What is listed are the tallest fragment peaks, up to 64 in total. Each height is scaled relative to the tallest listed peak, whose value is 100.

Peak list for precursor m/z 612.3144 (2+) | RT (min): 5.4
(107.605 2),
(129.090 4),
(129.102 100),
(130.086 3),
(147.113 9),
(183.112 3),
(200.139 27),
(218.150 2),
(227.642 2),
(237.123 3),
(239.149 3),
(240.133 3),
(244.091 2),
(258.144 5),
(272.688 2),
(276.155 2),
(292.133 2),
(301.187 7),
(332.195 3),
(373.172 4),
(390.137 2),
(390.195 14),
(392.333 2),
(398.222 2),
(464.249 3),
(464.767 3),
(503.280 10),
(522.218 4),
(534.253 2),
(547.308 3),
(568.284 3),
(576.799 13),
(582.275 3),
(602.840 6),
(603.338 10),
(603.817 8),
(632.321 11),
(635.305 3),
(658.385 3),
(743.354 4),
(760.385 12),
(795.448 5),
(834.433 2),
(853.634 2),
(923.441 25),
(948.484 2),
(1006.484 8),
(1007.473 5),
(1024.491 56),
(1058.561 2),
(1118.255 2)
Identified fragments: 147.11 -> y1 +K, 276.16 -> y2 +E, 390.20 -> y3 +N, 503.28 -> y4 +I, 632.32 -> y5 +E, 760.39 -> y6 +Q, 923.44 -> y7 +Y, 1024.49 -> y8 +T, 576.80 -> y9²⁺ +K, 200.14 -> b2 +AK, 301.19 -> b3 +T, 464.25 -> b4 +Y, 834.43 -> b7 +QEI, 948.48 -> b8 +N, 129.10 -> y1-H2O, 130.09 -> y1-NH3, 258.14 -> y2-H2O, 373.17 -> y3-NH3, 743.35 -> y6-NH3, 1006.48 -> y8-H2O, 1007.47 -> y8-NH3, 568.28 -> y9-NH3²⁺, 183.11 -> b2-NH3, 244.09 -> int NE, 522.22 -> int TYQE, 534.25 -> int YQEI
Candidate: AKTYQEINEK, 0.99
Formula: C53H86N14O19
Precursor mass error: -4.2 ppm
Residues the ladder does not order: none

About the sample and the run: This one is from Eubacterium maltosivorans. Cell pellets were sonicated, reduced (DTT), denatured (urea), alkylated (acrylamide), cleaned up by PAC on speedbeads, trypsin-digested overnight; peptides analysed by nanoLC-MS/MS on an Orbitrap Exploris 480. Experimental condition: material: cells; medium: basal medium with 2.5 g/L peptone and 2.5 g/L yeast extract; time: late exponential phase. Digest: trypsin. MS2 spectra: HCD, acquired on Orbitrap Exploris 480.